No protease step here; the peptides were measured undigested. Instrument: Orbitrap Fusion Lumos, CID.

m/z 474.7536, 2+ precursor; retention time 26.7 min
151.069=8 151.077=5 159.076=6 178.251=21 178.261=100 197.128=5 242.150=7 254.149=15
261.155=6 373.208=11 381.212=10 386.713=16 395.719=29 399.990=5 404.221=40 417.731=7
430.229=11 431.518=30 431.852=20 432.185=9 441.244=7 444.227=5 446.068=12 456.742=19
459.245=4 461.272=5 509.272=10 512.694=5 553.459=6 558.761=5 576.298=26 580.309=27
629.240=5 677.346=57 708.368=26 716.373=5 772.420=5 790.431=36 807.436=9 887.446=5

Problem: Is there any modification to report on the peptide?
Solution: None.

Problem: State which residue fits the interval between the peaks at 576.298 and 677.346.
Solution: Observed difference: 101.048. Matching residue: threonine (T). Residue mass: 101.048.

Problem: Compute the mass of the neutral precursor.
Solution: 947.493 Da, from (m/z − 1.00728) × 2.

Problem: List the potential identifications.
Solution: ASLTDTVNK, 99%

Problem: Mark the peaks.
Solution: 261.16 -> y2, 461.27 -> y4, 576.30 -> y5, 677.35 -> y6, 790.43 -> y7, 395.72 -> y7^2, 159.08 -> b2, 373.21 -> b4, 772.42 -> y7-H2O, 386.71 -> y7-H2O^2, 430.23 -> y8-H2O^2, 254.15 -> b3-H2O
Probable second peptide in the scan: AAVQAQFSK (2+), giving 242.15 -> b3, 381.21 -> y3, 441.24 -> b5, 509.27 -> y4, 580.31 -> y5, 708.37 -> y6, 716.37 -> b7, 807.44 -> y7